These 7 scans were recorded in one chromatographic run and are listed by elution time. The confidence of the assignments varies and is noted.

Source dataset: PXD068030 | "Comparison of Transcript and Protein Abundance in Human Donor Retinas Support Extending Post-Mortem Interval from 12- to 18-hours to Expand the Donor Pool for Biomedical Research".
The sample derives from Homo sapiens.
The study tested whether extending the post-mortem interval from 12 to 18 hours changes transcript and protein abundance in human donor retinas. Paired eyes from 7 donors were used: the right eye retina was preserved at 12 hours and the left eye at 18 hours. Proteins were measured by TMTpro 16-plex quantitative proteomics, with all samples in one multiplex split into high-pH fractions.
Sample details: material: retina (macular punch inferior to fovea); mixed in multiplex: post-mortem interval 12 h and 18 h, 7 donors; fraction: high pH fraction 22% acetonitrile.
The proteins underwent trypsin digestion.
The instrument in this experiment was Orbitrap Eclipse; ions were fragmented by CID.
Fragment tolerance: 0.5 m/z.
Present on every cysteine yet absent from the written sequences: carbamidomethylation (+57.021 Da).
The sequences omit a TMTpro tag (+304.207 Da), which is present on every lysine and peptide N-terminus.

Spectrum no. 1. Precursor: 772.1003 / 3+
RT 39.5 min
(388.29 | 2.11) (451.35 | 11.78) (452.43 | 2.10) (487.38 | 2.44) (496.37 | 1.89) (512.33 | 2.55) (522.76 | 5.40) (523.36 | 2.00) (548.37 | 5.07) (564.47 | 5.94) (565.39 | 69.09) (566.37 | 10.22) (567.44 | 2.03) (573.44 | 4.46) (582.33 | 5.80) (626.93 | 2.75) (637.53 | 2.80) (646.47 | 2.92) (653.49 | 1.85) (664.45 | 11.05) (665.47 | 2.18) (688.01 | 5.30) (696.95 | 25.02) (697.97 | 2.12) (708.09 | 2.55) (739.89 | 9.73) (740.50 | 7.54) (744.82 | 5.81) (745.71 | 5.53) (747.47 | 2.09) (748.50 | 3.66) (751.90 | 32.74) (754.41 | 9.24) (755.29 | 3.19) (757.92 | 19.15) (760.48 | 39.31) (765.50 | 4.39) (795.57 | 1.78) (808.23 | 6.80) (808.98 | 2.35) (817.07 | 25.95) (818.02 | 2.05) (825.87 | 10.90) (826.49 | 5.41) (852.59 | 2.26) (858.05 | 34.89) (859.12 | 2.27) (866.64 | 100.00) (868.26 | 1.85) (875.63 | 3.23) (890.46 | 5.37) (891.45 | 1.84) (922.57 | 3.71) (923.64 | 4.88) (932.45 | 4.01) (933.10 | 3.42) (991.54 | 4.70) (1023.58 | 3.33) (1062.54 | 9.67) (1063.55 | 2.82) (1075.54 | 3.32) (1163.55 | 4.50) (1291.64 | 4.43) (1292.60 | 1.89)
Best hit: EQSQLTATQTR(+0.98)TVNK - 0.90
Share of listed intensity explained: 64%; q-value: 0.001; Residues whose order the peaks leave open: E1-L5
Ions assigned: y1 at 451.35; y1 isotope at 452.43; y6^2 at 512.33; y2-17 at 548.37; y2 at 565.39; y2 isotope at 566.37; b8^2 at 582.33; y8^2 at 626.93; y3 at 664.45; y3 isotope at 665.47; b10^2 at 696.95; y4-18 at 747.47; y4-17 at 748.50; y11-18^2 or b4-17 at 760.48; y4 at 765.50; b12-18^2 at 817.07; b12^2 at 825.87; b13-18^2 at 866.64; b13^2 at 875.63; b5 at 890.46; b5 isotope at 891.45; y5 at 922.57; b6 at 991.54; y6 at 1023.58; b7 at 1062.54; b7 isotope at 1063.55; b8 at 1163.55; b9 at 1291.64; b9 isotope at 1292.60

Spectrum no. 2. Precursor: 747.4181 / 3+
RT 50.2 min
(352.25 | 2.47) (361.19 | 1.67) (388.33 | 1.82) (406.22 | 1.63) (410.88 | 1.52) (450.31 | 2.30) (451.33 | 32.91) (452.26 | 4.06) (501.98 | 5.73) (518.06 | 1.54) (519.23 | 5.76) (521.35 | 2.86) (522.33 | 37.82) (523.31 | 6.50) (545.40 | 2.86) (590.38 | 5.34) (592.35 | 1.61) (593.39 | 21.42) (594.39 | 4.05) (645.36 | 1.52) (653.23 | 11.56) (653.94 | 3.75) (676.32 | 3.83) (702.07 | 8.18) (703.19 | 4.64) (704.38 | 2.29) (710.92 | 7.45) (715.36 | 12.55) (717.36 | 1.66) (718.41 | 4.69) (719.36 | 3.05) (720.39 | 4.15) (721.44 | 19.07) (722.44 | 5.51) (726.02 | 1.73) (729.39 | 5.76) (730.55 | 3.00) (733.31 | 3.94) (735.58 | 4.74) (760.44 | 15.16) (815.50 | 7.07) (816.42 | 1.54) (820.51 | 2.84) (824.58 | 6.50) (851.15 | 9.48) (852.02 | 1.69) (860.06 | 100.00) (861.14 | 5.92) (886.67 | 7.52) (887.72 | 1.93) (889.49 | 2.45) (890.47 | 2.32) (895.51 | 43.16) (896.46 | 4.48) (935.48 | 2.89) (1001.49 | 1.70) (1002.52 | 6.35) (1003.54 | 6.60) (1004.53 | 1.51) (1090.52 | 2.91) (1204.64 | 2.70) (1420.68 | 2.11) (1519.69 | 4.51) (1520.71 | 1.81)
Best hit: TIAQGNLSN(+0.98)TDVQAAK - 0.60 / TIAQGN(+0.98)LSNTDVQAAK - 0.35
The doubt is over which residue is modified.
Ions assigned under the best match: b1 at 406.22; y1 at 451.33; y1 isotope at 452.26; b2 at 519.23; y2 at 522.33; y2 isotope at 523.31; b8^2 at 545.40; b3 at 590.38; y3 at 593.39; y3 isotope at 594.39; b10^2 at 653.23; y10^2 at 676.32; b11-18^2 at 702.07; b11^2 at 710.92; b4 at 718.41; y4 at 721.44; y4 isotope at 722.44; y11^2 at 733.31; b12^2 at 760.44; b13-18^2 at 815.50; y5 at 820.51; b13^2 at 824.58; b14-18^2 at 851.15; b14^2 at 860.06; b6 at 889.49; b15^2 at 895.51; y6 at 935.48; b7 at 1002.52; b9 at 1204.64; b11 at 1420.68; b12 at 1519.69; b12 isotope at 1520.71

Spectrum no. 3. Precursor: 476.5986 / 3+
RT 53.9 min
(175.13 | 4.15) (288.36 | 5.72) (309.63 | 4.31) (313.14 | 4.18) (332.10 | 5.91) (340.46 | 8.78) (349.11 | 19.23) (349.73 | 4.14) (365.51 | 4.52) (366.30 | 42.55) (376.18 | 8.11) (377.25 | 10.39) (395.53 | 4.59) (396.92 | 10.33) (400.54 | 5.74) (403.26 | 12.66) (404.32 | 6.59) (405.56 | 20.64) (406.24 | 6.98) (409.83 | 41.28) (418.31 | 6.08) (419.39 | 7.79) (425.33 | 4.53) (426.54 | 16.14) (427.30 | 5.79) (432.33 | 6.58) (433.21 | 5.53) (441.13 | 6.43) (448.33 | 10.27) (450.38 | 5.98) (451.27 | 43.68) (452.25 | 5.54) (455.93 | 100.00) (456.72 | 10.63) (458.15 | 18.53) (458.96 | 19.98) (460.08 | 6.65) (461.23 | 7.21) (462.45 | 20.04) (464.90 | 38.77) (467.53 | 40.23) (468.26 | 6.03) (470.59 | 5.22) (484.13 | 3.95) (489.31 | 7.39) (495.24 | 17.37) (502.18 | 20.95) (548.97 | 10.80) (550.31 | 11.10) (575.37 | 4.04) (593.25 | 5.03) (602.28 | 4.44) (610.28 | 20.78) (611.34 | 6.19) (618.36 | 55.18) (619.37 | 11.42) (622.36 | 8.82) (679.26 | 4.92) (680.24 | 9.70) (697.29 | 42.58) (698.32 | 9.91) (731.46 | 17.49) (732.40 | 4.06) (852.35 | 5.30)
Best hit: LAELSDYR(+0.98)R - 0.90
Share of listed intensity explained: 45%; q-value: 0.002; Residues whose order the peaks leave open: none
Ions assigned: y1 at 175.13; y2 at 332.10; y5^2 at 349.11; b4^2 at 366.30; y6-18^2 at 396.92; y6^2 at 405.56; b5^2 at 409.83; b1 at 418.31; b6^2 at 467.53; b2 at 489.31; y3 at 495.24; b7^2 at 548.97; y4-17 at 593.25; y4 at 610.28; y4 isotope at 611.34; b3 at 618.36; b3 isotope at 619.37; y5-18 at 679.26; y5-17 at 680.24; y5 at 697.29; y5 isotope at 698.32; b4 at 731.46; b4 isotope at 732.40

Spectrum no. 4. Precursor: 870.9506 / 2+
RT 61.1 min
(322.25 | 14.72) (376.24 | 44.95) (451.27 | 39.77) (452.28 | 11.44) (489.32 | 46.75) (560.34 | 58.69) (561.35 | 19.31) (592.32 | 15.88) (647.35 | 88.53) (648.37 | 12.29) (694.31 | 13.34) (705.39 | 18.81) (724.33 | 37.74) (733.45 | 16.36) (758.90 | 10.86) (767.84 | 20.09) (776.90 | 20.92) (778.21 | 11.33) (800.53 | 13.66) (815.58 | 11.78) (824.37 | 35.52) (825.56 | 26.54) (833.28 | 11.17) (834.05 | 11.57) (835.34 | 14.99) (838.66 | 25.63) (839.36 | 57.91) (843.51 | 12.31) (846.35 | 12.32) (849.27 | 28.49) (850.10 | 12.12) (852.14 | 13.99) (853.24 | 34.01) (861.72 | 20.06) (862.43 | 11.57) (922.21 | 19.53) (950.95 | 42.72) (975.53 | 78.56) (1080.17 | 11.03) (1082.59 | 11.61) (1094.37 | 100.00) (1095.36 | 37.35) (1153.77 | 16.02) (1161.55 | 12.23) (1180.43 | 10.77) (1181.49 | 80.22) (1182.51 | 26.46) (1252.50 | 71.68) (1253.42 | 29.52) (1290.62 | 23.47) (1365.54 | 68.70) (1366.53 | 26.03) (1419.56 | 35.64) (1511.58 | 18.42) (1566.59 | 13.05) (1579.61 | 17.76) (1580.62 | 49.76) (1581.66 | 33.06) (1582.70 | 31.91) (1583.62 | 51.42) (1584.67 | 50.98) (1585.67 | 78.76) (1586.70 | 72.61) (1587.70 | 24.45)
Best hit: ALASPGSCLEEFR - 0.99
Share of listed intensity explained: 47%; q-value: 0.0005; Specificity: one end was not made by the enzyme; Residues whose order the peaks leave open: P5-S7, C8-L9
Ions assigned: y2 at 322.25; b1 at 376.24; y3 at 451.27; y3 isotope at 452.28; b2 at 489.32; b3 at 560.34; b3 isotope at 561.35; b4 at 647.35; b4 isotope at 648.37; y6-18 at 835.34; y6 at 853.24; p-18^2 at 861.72; y9 at 1094.37; y9 isotope at 1095.36; b9 at 1161.55; y10 at 1181.49; y10 isotope at 1182.51; y11 at 1252.50; y11 isotope at 1253.42; b10 at 1290.62; y12 at 1365.54; y12 isotope at 1366.53; b11 at 1419.56; b12 at 1566.59

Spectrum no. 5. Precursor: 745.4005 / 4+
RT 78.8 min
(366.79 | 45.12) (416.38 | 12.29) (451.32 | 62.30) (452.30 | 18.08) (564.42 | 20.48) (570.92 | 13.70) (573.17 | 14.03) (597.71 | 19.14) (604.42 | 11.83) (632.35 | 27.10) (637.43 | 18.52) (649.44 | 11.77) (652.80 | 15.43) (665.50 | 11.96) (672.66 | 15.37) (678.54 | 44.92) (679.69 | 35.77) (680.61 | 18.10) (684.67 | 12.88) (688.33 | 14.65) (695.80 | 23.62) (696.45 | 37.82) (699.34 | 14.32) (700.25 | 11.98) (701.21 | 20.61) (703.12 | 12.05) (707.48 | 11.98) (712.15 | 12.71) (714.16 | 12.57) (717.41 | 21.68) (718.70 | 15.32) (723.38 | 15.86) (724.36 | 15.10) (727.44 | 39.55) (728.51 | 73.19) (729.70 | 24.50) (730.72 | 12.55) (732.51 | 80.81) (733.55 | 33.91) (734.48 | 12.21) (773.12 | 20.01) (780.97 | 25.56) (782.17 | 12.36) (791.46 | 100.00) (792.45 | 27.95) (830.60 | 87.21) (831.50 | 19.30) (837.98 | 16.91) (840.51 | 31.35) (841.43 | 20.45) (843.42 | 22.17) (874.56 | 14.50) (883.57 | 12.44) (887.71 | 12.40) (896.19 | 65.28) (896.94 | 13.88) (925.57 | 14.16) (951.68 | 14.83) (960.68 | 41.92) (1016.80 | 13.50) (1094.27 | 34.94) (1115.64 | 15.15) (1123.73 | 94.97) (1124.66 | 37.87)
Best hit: NVCLPPEM(+15.99)EVALTEDQVPALK via the M+1 peak - 0.40 / N(+0.98)VCLPPEM(+15.99)EVALTEDQVPALK - 0.20 / NVCLP(+15.99)PEMEVALTEDQVPALK via the M+1 peak - 0.10 / NVCLPP(+15.99)EMEVALTEDQVPALK via the M+1 peak - 0.05
Ions assigned under the best match: y4^2 at 366.79; y5^2 at 416.38; y1 at 451.32; y1 isotope at 452.30; y2 at 564.42; b3 at 678.54; y4 at 732.51; y4 isotope at 733.55; b11^2 at 780.97; b4 at 791.46; b4 isotope at 792.45; y17^2 at 1094.27; b17^2 at 1123.73

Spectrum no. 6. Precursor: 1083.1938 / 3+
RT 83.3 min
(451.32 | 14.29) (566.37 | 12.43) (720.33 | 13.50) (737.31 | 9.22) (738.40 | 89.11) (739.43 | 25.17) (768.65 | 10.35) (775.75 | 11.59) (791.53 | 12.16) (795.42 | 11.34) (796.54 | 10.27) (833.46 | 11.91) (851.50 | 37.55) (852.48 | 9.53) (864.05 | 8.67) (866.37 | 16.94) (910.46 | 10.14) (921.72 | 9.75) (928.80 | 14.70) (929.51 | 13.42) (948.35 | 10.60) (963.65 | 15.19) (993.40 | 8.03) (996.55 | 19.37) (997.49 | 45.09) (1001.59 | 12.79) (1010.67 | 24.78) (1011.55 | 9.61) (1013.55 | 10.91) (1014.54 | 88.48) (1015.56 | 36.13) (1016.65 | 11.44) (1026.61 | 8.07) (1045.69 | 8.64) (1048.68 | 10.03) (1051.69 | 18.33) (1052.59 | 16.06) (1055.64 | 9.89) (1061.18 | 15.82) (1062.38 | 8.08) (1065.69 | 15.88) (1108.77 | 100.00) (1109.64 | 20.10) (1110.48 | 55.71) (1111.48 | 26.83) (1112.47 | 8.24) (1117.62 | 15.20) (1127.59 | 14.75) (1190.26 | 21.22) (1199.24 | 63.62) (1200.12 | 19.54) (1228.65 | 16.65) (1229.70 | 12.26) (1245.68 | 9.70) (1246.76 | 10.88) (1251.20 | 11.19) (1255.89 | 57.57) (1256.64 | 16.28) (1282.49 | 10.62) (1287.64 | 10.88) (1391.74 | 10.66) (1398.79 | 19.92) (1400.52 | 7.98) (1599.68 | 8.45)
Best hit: DCSQAMLN(+0.98)GDTTSGLYTIYLN(+0.98)GDK - 0.90
Share of listed intensity explained: 69%; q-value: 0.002; Residues whose order the peaks leave open: D1-Q4, N8-G9, D10-T12, S13-L15, N21-G22
Ions assigned: y1 at 451.32; y2 at 566.37; y4-18 at 720.33; y4 at 738.40; y4 isotope at 739.43; b12-18^2 at 791.53; b4 at 795.42; y5-18 at 833.46; y5 at 851.50; y5 isotope at 852.48; b5 at 866.37; y6-18 at 996.55; b6 at 997.49; b16-18^2 at 1001.59; b16^2 at 1010.67; y6 at 1014.54; y6 isotope at 1015.56; b17^2 or y17-17^2 at 1061.18; b18-18^2 at 1108.77; b7 at 1110.48; b7 isotope at 1111.48; y7 at 1127.59; b19-18^2 at 1190.26; b19^2 at 1199.24; y8 at 1228.65; y8 isotope at 1229.70; b20-18^2 at 1246.76; b20^2 at 1255.89; b9 at 1282.49; y9 at 1391.74; b12 at 1599.68

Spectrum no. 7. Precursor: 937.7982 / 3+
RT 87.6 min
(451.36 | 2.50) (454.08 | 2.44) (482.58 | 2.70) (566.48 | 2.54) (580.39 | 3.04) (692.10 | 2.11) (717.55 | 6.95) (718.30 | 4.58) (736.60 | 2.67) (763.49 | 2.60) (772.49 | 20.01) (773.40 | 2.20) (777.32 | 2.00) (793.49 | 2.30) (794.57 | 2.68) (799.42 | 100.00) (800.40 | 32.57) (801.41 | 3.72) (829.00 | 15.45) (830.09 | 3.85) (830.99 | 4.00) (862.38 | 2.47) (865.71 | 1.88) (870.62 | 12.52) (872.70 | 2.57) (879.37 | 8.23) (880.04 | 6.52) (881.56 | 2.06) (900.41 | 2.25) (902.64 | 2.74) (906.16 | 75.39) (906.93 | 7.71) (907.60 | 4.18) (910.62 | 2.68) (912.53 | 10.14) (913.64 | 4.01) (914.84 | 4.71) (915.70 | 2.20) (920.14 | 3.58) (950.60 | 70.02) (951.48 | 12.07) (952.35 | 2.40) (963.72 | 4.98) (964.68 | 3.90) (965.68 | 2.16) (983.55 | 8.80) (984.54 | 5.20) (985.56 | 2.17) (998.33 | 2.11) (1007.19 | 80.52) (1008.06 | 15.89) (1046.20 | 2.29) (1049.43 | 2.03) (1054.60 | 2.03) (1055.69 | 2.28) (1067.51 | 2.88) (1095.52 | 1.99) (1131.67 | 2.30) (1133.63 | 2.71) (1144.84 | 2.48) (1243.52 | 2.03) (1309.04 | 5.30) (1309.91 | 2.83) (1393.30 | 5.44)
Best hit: AN(+0.98)CSDNEFTQALTAAIPPESLTR - 0.25 / ANCSDN(+0.98)EFTQALTAAIPPESLTR - 0.25
The doubt is over which residue is modified.
Ions assigned under the best match: b11^2 at 772.49; y7 at 799.42; y7 isotope at 800.40; b12^2 at 829.00; b13-18^2 at 870.62; b13^2 at 879.37; b14-18^2 at 906.16; y8 at 912.53; y8 isotope at 913.64; b15^2 at 950.60; y9 at 983.55; y9 isotope at 984.54; b16^2 at 1007.19; y10 at 1054.60; b17^2 at 1055.69; b8 at 1243.52